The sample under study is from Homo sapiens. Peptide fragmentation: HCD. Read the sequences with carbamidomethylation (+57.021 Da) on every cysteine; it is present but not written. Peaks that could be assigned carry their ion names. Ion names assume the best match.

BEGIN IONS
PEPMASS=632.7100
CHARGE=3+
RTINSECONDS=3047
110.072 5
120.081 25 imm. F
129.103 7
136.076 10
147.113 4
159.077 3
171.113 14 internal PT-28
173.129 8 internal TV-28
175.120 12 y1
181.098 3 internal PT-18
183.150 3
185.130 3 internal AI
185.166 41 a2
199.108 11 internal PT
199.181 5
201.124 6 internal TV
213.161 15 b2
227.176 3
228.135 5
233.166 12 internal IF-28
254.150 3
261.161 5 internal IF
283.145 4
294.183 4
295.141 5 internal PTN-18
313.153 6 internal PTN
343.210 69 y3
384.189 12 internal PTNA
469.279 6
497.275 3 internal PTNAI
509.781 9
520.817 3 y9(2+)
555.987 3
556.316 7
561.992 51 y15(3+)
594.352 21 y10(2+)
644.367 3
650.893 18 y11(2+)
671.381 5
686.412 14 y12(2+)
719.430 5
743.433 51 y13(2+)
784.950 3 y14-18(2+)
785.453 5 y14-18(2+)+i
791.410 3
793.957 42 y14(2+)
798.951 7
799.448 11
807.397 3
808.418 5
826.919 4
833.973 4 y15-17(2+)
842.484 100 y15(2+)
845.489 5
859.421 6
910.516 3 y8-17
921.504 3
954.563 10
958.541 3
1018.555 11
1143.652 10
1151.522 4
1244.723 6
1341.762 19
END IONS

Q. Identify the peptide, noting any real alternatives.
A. LVPTNAIFITVLRDPAR (confidence 99%)